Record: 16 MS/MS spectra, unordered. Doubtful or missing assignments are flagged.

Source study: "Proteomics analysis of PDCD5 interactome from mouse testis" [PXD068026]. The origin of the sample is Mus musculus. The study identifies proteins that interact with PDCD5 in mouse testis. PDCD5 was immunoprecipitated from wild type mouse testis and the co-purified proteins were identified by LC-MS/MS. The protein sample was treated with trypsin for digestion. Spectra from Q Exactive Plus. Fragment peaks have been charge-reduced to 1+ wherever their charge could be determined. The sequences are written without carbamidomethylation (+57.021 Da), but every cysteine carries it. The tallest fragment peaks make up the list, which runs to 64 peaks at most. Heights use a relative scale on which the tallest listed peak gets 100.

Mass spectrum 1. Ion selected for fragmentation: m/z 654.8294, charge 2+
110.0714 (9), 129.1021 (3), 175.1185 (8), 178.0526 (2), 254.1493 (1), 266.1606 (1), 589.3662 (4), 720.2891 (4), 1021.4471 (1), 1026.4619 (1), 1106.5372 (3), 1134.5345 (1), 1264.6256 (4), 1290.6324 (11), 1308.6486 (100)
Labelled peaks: 175.12 [y1], 589.37 [y5], 266.16 [b2], 720.29 [b6], 1021.45 [b9], 1134.53 [b10], 1026.46 [y9-NH3], 1106.54 [a10], 1308.65 [precursor], 110.07 [imm. H]
Hits:
  HKSETDTSLIR, carrying a sodium ion in place of a proton (+21.982 Da) at an undetermined site 40%

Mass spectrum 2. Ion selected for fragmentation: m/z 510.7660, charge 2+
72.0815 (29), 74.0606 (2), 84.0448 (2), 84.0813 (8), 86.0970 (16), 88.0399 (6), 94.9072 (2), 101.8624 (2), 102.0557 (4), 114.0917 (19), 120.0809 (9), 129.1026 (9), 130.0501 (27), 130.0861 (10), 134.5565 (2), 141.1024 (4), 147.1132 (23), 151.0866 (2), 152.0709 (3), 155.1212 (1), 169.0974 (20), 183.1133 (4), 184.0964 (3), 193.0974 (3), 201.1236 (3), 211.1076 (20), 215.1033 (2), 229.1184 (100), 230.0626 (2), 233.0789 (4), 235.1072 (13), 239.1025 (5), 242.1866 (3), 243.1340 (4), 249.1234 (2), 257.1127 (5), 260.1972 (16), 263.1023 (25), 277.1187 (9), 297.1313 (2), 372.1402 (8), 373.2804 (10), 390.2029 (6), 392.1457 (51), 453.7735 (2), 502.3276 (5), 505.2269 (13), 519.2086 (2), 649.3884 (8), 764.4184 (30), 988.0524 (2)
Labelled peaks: 147.11 [y1], 260.20 [y2], 373.28 [y3], 502.33 [y4], 649.39 [y5], 764.42 [y6], 257.11 [b2], 372.14 [b3], 519.21 [b4], 129.10 [y1-H2O], 130.09 [y1-NH3], 242.19 [y2-H2O], 239.10 [b2-H2O], 130.05 [a1], 229.12 [a2], 215.10 [int VD], 235.11 [int DF-CO], 243.13 [int EL], 249.12 [int FE-CO], 263.10 [int DF], 277.12 [int FE], 390.20 [int FEL], 392.15 [int DFE], 505.23 [int DFEL], 72.08 [imm. V], 84.04 [imm. E-H2O], 84.08 [imm. K-NH3], 86.10 [imm. L/I], 88.04 [imm. D], 102.06 [imm. E], 120.08 [imm. F]
Hits:
  [Acetyl]-DVDFELIK 85%

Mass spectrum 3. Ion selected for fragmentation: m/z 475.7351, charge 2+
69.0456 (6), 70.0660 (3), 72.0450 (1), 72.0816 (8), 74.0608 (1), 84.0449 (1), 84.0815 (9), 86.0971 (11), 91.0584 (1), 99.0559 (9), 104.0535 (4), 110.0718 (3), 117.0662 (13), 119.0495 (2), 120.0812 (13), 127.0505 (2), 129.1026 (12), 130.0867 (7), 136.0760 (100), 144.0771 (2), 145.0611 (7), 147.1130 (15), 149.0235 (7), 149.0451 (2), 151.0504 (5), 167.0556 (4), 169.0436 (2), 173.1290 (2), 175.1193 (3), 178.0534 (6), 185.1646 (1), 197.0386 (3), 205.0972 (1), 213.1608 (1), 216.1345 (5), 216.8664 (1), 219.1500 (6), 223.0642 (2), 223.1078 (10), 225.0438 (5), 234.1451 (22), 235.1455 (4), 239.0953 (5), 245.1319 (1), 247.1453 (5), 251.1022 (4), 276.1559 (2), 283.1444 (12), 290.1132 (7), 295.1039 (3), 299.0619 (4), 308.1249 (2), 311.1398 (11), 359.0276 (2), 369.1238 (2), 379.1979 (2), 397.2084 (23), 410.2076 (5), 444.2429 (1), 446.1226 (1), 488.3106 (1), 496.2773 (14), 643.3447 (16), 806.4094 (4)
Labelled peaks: 147.11 [y1], 234.15 [y2], 397.21 [y3], 496.28 [y4], 643.34 [y5], 806.41 [y6], 145.06 [b2], 308.12 [b3], 129.10 [y1-H2O], 130.09 [y1-NH3], 216.13 [y2-H2O], 379.20 [y3-H2O], 127.05 [b2-H2O], 290.11 [b3-H2O], 117.07 [a2], 219.15 [int FV-CO], 223.11 [int SY-CO], 247.15 [int FV], 251.10 [int SY], 283.14 [int YF-CO], 311.14 [int YF], 410.21 [int YFV], 72.08 [imm. V], 84.08 [imm. K-NH3], 120.08 [imm. F], 136.08 [imm. Y]
Hits:
  GSYFVYSK 99%

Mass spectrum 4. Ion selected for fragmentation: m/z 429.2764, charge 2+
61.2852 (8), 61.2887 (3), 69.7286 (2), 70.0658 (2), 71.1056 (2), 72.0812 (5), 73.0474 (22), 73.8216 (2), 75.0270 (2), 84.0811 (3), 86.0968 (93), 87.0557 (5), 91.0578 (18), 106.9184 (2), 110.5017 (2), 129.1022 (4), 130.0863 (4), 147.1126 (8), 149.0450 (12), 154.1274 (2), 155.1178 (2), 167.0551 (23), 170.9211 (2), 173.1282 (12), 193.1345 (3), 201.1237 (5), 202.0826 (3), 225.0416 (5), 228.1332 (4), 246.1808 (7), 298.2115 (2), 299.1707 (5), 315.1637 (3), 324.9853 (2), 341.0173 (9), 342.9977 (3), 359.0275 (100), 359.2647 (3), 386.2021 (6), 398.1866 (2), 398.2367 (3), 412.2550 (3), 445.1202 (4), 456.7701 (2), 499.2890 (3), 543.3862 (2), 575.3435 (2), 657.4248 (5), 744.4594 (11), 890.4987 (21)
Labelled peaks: 147.11 [y1], 246.18 [y2], 359.26 [y3], 543.39 [y5], 657.42 [y6], 744.46 [y7], 201.12 [b2], 315.16 [b3], 499.29 [b5], 129.10 [y1-H2O], 130.09 [y1-NH3], 173.13 [a2], 298.21 [int LAL], 299.17 [int NLA], 386.20 [int SNLA], 412.26 [int NLAL], 72.08 [imm. V], 84.08 [imm. K-NH3], 86.10 [imm. L/I], 87.06 [imm. N]
Hits:
  LSNLALVK 80%

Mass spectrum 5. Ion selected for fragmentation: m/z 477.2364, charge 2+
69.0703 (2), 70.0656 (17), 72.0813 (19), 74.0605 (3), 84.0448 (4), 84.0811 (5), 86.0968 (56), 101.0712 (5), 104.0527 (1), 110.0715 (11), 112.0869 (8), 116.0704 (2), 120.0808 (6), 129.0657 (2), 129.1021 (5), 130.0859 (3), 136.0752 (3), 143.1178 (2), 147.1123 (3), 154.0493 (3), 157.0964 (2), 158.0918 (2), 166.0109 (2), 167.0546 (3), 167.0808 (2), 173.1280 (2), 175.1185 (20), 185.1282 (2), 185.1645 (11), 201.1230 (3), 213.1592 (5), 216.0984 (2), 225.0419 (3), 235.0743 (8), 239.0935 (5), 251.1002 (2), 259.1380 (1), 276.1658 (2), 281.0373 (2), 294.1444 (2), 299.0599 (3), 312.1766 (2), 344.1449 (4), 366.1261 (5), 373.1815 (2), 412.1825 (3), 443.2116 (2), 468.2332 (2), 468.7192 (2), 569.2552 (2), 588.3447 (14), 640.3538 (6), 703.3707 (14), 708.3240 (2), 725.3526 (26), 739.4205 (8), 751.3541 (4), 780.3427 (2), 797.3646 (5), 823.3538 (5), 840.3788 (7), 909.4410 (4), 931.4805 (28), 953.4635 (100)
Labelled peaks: 175.12 [y1], 276.17 [y2], 588.34 [y5], 725.35 [y6], 840.38 [y7], 366.13 [b3], 158.09 [y1-NH3], 259.14 [y2-NH3], 373.18 [y3-NH3], 708.32 [y6-NH3], 823.35 [y7-NH3], 412.18 [y7-NH3++], 201.12 [a2], 468.23 [precursor-H2O++], 468.72 [precursor-NH3++], 953.46 [precursor], 72.08 [imm. V], 74.06 [imm. T], 86.10 [imm. L/I], 112.09 [imm. R-NH3]
Hits:
  IDDVVNTR plus a sodium ion in place of a proton (+21.982 Da), site not determined 90%

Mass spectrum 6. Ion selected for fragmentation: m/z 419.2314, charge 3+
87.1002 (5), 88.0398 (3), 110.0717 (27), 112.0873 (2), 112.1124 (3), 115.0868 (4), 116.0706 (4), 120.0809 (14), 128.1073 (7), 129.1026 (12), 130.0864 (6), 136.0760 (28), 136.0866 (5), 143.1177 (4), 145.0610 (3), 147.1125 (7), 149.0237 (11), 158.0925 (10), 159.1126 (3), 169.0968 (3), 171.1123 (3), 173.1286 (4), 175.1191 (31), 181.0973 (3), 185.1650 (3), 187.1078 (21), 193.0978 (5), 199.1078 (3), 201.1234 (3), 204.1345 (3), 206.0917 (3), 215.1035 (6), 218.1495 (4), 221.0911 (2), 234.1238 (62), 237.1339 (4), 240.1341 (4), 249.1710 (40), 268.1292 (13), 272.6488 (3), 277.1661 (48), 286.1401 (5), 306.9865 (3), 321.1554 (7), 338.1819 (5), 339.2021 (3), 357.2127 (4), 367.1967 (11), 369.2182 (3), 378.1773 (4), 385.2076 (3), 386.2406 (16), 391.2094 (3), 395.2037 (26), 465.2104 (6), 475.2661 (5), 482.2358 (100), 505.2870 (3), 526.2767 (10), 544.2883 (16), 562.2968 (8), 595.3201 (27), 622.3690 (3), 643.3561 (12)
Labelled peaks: 175.12 [y1], 338.18 [y2], 395.20 [y3], 482.24 [y4], 595.32 [y5], 391.21 [y7++], 277.17 [b2], 475.27 [b4], 562.30 [b5], 158.09 [y1-NH3], 321.16 [y2-NH3], 378.18 [y3-NH3], 465.21 [y4-NH3], 544.29 [b5-H2O], 272.65 [b5-H2O++], 643.36 [b6-H2O], 112.11 [a1], 249.17 [a2], 145.06 [int SG], 159.11 [int SV-CO], 169.10 [int SV-H2O], 171.11 [int PT-CO], 173.13 [int IS-CO], 181.10 [int PT-H2O], 187.11 [int SV], 193.10 [int GY-CO], 199.11 [int PT], 201.12 [int IS], 221.09 [int GY], 268.13 [int PTS-H2O], 286.14 [int PTS], 357.21 [int VISG], 385.21 [int PTSV], 110.07 [imm. H], 112.09 [imm. R-NH3], 136.08 [imm. Y]
Hits:
  [Delta:H(2)C(2)]-IHPTSVISGYR 90%

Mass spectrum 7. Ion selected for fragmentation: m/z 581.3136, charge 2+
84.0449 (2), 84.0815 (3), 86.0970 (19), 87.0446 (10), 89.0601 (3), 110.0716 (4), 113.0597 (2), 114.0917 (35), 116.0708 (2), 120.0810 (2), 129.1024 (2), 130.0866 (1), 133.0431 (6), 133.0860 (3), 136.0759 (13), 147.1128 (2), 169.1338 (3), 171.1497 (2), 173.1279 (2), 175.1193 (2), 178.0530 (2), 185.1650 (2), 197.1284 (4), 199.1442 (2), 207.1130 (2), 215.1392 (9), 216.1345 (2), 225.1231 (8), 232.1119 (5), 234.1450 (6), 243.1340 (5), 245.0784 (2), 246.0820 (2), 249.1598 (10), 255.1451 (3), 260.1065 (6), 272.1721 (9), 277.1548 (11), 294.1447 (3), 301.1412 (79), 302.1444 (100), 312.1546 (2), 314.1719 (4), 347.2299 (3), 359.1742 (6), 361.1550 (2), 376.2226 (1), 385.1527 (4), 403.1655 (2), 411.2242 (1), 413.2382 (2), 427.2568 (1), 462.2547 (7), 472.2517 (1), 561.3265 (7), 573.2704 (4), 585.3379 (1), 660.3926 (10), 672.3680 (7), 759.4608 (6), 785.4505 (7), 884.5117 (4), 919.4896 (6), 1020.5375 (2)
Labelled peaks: 147.11 [y1], 234.15 [y2], 347.23 [y3], 462.25 [y4], 561.33 [y5], 660.39 [y6], 759.46 [y7], 919.49 [y8], 1020.54 [y9], 243.13 [b2], 403.17 [b3], 129.10 [y1-H2O], 130.09 [y1-NH3], 216.13 [y2-H2O], 225.12 [b2-H2O], 385.15 [b3-H2O], 114.09 [a1], 215.14 [a2], 314.17 [int VVD], 359.17 [int CVV], 361.16 [int TCV], 413.24 [int VVVD], 427.26 [int VVDI], 84.08 [imm. K-NH3], 86.10 [imm. L/I], 133.04 [imm. C(cam)]
Hits:
  [Acetyl]-VTCVVVDISK 90%

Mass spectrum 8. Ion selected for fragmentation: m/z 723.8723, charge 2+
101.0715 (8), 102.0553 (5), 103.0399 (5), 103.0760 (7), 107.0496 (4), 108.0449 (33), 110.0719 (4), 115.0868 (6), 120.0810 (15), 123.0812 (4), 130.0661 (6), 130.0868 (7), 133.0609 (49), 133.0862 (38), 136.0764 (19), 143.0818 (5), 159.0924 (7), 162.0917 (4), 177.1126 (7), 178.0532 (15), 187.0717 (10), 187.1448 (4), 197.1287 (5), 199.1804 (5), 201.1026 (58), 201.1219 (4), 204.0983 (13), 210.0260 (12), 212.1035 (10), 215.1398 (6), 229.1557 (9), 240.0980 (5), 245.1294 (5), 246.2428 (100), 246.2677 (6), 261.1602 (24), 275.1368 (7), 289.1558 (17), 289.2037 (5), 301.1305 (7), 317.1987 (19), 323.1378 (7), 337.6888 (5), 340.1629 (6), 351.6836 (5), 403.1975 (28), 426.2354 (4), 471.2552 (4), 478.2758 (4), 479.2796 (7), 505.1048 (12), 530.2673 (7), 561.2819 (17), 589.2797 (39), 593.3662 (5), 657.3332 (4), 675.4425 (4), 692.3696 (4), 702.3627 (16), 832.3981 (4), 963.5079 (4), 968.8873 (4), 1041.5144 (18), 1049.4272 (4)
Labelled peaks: 133.06 [y1], 204.10 [y2], 275.14 [y3], 289.16 [b2], 403.20 [b3], 589.28 [b4], 702.36 [b5], 187.07 [y2-NH3], 471.26 [y5-H2O], 1041.51 [b8-H2O], 162.09 [a1], 261.16 [a2], 561.28 [a4], 101.07 [imm. Q], 136.08 [imm. Y], 159.09 [imm. W]
Hits:
  [Delta:H(2)C(2)]-YVNWIQQTIAAN 90%

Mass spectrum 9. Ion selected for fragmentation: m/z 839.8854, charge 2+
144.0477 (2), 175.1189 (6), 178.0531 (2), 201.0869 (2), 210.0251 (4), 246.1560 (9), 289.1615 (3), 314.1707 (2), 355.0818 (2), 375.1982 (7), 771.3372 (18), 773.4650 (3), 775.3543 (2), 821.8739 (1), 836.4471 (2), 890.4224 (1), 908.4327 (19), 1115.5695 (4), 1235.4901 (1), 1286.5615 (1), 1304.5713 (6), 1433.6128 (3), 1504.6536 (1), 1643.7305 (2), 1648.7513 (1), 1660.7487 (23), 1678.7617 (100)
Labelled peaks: 175.12 [y1], 246.16 [y2], 375.20 [y3], 771.34 [y7], 201.09 [b2], 314.17 [b3], 908.43 [b9], 1304.57 [b13], 1433.61 [b14], 1504.65 [b15], 1235.49 [y12-NH3], 890.42 [b9-H2O], 1286.56 [b13-H2O], 1678.76 [precursor]
Hits:
  EALLSSAVDHGSDEAR, carrying a sodium ion in place of a proton (+21.982 Da) at an undetermined site 40%

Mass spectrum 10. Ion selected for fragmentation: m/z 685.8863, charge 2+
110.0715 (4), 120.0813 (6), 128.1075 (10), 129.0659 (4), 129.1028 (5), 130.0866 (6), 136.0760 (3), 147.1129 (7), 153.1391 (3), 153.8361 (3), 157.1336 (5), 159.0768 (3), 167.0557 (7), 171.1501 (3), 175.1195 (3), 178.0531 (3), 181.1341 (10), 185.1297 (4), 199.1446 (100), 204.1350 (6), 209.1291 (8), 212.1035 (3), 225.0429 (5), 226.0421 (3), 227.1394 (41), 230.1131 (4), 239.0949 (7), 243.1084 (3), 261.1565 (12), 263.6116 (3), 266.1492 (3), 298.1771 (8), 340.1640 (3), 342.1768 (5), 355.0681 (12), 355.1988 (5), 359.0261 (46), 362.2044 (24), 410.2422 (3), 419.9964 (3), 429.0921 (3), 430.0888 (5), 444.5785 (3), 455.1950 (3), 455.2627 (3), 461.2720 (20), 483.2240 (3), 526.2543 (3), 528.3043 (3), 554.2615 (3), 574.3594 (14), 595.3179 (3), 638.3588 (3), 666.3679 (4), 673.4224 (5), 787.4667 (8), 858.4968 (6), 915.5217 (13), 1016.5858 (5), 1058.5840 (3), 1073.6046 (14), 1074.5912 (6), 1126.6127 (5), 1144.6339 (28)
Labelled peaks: 147.11 [y1], 204.14 [y2], 261.16 [y3], 362.20 [y4], 461.27 [y5], 574.36 [y6], 673.42 [y7], 787.47 [y8], 858.50 [y9], 915.52 [y10], 1016.59 [y11], 1073.60 [y12], 1144.63 [y13], 227.14 [b2], 298.18 [b3], 355.20 [b4], 129.10 [y1-H2O], 130.09 [y1-NH3], 528.30 [y12-H2O++], 1126.61 [y13-H2O], 209.13 [b2-H2O], 199.14 [a2], 129.07 [int AG], 157.13 [int IA-CO], 159.08 [int GT], 185.13 [int IA], 212.10 [int AGT-H2O], 230.11 [int AGT], 243.11 [int GAN], 342.18 [int GANV]
Hits:
  [Acetyl]-AIAGTGANVIVTGGK 80%

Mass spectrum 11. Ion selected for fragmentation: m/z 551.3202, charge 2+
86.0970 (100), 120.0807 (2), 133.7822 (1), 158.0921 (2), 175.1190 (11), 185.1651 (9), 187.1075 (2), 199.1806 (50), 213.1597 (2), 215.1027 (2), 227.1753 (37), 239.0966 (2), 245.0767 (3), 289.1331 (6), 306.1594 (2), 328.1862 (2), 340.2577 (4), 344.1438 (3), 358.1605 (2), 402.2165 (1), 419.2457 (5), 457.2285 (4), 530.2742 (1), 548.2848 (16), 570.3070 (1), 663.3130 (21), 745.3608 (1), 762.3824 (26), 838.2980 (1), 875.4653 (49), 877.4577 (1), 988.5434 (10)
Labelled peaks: 175.12 [y1], 306.16 [y2], 419.25 [y3], 548.28 [y4], 663.31 [y5], 762.38 [y6], 875.47 [y7], 988.54 [y8], 227.18 [b2], 340.26 [b3], 158.09 [y1-NH3], 289.13 [y2-NH3], 402.22 [y3-NH3], 530.27 [y4-H2O], 745.36 [y6-NH3], 199.18 [a2], 185.17 [int LV-CO], 187.11 [int VD-CO], 213.16 [int LV], 215.10 [int VD], 245.08 [int DE], 328.19 [int LVD], 344.14 [int VDE], 358.16 [int DEI], 457.23 [int LVDE], 86.10 [imm. L/I]
Hits:
  ILLVDEIMR 99%

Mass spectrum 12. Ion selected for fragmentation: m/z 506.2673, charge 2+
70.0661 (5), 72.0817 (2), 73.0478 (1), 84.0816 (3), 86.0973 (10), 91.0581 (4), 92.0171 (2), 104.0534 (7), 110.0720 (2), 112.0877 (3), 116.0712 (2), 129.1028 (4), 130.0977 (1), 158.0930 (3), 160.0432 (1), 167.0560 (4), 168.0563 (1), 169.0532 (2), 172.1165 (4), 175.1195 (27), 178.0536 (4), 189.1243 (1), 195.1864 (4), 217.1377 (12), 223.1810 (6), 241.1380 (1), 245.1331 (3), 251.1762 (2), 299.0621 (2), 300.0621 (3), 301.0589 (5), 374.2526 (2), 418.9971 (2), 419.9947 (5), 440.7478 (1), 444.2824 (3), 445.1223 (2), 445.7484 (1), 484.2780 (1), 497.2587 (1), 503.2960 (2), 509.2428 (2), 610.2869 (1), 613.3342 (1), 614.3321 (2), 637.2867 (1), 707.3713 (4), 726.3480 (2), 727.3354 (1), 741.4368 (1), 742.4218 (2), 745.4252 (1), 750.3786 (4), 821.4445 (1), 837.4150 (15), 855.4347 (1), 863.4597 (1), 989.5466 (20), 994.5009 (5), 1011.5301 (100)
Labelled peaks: 175.12 [y1], 374.25 [y3], 503.30 [y4], 440.75 [y7++], 245.13 [b2], 509.24 [b4], 837.42 [b7], 158.09 [y1-NH3], 750.38 [y6-NH3], 863.46 [y7-NH3], 217.14 [a2], 497.26 [precursor-H2O++], 1011.53 [precursor], 84.08 [imm. K-NH3], 86.10 [imm. L/I], 104.05 [imm. M], 112.09 [imm. R-NH3]
Hits:
  MIIEEAKR with a sodium ion in place of a proton (+21.982 Da); the site is not settled 90%

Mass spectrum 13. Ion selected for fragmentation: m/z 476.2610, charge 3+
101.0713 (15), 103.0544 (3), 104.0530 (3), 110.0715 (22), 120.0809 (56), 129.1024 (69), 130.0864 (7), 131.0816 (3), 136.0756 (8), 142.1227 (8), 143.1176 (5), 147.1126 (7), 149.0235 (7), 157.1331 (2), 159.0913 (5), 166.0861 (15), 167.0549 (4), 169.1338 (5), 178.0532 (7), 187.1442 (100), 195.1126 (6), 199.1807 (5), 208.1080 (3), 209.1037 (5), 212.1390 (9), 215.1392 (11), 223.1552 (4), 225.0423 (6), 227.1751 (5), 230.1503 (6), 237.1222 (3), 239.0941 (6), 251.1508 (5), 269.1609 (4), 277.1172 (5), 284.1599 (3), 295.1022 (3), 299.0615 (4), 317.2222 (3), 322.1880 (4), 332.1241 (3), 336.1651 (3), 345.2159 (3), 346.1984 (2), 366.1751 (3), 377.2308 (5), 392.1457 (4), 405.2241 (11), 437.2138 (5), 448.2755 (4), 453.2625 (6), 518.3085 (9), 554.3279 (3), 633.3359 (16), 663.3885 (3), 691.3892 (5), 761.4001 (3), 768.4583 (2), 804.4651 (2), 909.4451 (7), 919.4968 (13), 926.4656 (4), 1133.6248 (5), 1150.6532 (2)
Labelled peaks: 166.09 [y1], 926.47 [y8], 215.14 [b2], 251.15 [b5++], 768.46 [b8], 453.26 [b9++], 1133.62 [b11], 277.12 [y2-NH3], 392.15 [y3-NH3], 909.45 [y8-NH3], 187.14 [a2], 209.10 [int AH], 212.14 [int TK-H2O], 230.15 [int TK], 322.19 [int AHI], 366.18 [int HID], 405.22 [int PVAH], 437.21 [int AHID], 518.31 [int PVAHI], 633.34 [int PVAHID], 101.07 [imm. Q], 110.07 [imm. H], 120.08 [imm. F]
Hits:
  TIGTKPVAHIDQF 70%

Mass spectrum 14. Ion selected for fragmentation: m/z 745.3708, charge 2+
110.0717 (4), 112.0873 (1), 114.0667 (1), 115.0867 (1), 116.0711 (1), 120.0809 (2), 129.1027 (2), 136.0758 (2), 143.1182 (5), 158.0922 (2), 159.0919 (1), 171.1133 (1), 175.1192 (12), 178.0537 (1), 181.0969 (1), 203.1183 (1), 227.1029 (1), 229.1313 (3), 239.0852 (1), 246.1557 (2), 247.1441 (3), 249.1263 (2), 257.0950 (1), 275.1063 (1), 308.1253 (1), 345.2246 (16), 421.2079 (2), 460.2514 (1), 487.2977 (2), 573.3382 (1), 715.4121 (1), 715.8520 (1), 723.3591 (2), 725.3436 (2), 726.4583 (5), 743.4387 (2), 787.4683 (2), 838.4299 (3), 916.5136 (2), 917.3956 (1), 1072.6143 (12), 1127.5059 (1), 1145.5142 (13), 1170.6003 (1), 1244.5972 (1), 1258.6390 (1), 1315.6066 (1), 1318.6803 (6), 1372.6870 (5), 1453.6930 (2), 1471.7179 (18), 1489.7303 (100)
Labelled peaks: 175.12 [y1], 246.16 [y2], 345.22 [y3], 460.25 [y4], 573.34 [y5], 787.47 [y7], 916.51 [y8], 1072.61 [y9], 1318.68 [y11], 917.40 [b7], 1145.51 [b9], 1244.60 [b10], 1315.61 [b11], 158.09 [y1-NH3], 229.13 [y2-NH3], 1170.60 [y10-NH3], 1127.51 [b9-H2O], 275.11 [a2], 1489.73 [precursor], 112.09 [imm. R-NH3]
Hits:
  [Acetyl]-EMDRETLIDVAR 85%

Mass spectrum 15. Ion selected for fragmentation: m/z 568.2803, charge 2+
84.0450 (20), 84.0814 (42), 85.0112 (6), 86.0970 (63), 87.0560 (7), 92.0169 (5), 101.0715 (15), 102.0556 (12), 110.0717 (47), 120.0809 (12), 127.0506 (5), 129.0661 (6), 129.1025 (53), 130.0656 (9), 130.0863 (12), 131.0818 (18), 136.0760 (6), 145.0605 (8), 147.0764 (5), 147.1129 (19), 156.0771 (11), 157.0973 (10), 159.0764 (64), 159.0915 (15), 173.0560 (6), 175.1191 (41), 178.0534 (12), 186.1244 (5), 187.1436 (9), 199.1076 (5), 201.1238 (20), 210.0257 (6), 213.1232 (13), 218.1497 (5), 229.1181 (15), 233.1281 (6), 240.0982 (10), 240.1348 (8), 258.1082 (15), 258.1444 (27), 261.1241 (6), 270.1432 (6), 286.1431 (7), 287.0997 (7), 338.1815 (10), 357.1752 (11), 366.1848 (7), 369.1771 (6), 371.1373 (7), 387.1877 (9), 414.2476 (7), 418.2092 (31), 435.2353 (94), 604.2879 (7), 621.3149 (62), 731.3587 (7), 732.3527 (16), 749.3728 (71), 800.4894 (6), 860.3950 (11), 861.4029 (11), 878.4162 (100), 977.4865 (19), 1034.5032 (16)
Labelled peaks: 175.12 [y1], 338.18 [y2], 435.24 [y3], 621.31 [y4], 749.37 [y5], 878.42 [y6], 977.49 [y7], 1034.50 [y8], 159.08 [b2], 258.14 [b3], 387.19 [b4], 418.21 [y3-NH3], 604.29 [y4-NH3], 732.35 [y5-NH3], 240.13 [b3-H2O], 369.18 [b4-H2O], 131.08 [a2], 129.10 [int GV-CO], 157.10 [int GV], 201.12 [int VE-CO], 229.12 [int VE], 233.13 [int PY-CO], 240.10 [int EQ-H2O], 258.11 [int EQ], 261.12 [int PY], 357.18 [int VEQ], 84.05 [imm. E-H2O], 101.07 [imm. Q], 102.06 [imm. E], 136.08 [imm. Y], 159.09 [imm. W]
Hits:
  TGVEQWPYR 99%

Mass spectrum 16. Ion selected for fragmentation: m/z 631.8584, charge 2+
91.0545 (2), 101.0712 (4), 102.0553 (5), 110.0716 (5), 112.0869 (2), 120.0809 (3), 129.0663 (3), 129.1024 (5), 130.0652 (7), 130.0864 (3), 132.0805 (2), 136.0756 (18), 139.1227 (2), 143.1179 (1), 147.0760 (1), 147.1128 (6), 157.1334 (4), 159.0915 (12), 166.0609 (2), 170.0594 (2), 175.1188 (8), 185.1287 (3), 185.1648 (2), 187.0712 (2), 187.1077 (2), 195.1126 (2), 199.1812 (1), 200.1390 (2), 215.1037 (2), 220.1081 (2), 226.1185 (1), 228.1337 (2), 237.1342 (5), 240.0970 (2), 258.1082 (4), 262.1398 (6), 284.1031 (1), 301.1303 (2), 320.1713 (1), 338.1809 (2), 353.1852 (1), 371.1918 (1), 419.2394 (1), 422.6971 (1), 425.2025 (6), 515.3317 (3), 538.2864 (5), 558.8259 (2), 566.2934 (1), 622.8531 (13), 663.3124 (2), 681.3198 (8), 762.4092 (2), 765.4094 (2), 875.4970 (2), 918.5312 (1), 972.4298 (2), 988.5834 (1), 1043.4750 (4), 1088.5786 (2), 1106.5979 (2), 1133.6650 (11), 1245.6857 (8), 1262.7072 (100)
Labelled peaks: 175.12 [y1], 515.33 [y5], 1133.67 [y10], 258.11 [b2], 371.19 [b3], 762.41 [y7-NH3], 875.50 [y8-NH3], 988.58 [y9-NH3], 558.83 [y10-NH3++], 240.10 [b2-H2O], 353.19 [b3-H2O], 102.06 [a1], 622.85 [precursor-H2O++], 1262.71 [precursor], 101.07 [imm. Q], 112.09 [imm. R-NH3]
Hits:
  EQLILEGLLGR with a sodium ion in place of a proton (+21.982 Da) (unlocalised) 90%